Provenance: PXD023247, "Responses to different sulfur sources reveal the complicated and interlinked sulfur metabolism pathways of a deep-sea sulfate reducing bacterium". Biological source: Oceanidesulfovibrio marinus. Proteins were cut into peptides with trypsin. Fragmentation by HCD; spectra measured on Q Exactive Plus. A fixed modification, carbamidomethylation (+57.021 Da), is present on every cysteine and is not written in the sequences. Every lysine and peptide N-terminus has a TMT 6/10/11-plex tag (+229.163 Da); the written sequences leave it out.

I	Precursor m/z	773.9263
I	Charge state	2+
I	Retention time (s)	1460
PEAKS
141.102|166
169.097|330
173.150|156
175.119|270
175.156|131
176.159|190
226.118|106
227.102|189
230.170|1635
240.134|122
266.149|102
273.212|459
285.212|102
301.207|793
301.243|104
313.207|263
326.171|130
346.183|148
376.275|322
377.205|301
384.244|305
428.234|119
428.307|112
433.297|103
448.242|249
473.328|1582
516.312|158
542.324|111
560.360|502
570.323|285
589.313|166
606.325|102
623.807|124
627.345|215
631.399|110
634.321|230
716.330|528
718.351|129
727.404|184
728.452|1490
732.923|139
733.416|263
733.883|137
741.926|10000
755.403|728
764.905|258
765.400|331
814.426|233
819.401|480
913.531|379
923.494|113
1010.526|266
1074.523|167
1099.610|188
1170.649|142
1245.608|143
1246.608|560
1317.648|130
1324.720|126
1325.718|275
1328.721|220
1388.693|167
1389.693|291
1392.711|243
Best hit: M(+15.99)AWGQPASPK 99%
Error: +0.1 ppm | From protein: NADH-quinone oxidoreductase subunit M (DQK91_03435, A0A6P1ZKV0) | Residues: 431-440 | Measured neutral mass: 1545.838 Da | Residues the ladder does not order: G4-Q5
Fragment ions:
cleaved tag 230.17
y1 376.28
b1 377.21
b2-CH4SO 384.24
b2 448.24
y2 473.33
y3 560.36
b3-CH4SO 570.32
a3 606.33
b4-CH4SO 627.35
y4 631.40
b3 634.32
y5 728.45
parent-CH4SO^2 741.93
b5-CH4SO 755.40
b5 819.40
y7 913.53
b7-CH4SO 923.49
b8-CH4SO 1010.53
b8 1074.52
y8 1099.61
y9 1170.65